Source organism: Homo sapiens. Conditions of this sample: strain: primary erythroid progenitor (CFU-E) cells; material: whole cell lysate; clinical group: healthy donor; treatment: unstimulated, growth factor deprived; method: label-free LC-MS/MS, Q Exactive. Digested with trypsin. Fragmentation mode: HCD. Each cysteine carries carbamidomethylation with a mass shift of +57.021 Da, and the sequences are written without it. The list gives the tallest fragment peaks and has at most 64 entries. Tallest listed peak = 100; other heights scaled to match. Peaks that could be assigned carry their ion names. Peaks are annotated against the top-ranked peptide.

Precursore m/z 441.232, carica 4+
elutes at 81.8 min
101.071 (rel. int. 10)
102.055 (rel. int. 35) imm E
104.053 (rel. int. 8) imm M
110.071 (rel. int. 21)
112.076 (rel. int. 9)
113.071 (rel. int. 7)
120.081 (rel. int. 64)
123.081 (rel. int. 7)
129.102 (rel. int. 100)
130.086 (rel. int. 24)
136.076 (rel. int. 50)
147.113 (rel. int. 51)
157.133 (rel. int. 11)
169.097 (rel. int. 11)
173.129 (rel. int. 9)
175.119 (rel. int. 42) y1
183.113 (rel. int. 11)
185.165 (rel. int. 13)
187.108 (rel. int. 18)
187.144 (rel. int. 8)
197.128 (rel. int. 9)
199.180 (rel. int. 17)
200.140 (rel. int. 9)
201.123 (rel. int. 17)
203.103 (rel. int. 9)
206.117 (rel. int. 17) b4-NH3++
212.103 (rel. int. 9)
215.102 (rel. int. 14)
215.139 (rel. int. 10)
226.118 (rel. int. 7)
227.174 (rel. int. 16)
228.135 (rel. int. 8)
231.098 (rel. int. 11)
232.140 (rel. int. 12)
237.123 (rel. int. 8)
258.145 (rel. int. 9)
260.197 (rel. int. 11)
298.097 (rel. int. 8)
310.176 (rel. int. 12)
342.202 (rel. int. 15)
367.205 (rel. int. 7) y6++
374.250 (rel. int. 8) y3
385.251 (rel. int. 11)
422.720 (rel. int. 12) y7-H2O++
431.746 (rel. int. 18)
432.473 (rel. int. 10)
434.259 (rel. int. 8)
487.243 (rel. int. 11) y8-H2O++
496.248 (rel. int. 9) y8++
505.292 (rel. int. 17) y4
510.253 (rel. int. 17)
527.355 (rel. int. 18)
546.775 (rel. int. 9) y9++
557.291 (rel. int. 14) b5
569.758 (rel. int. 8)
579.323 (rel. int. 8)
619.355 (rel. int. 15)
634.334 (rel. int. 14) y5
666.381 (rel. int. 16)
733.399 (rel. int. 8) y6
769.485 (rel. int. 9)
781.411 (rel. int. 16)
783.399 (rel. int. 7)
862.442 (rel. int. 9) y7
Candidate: KLEGELTEEVEMAKR
Assignment confidence: 99%
Modified residues: none
Theoretical neutral mass: 1760.8978 Da
Intensity explained: 22%
Backbone bonds with an ion: 9 of 14
Observed mass: 1760.899 Da
Order taken from the database: K1-E5, A13-K14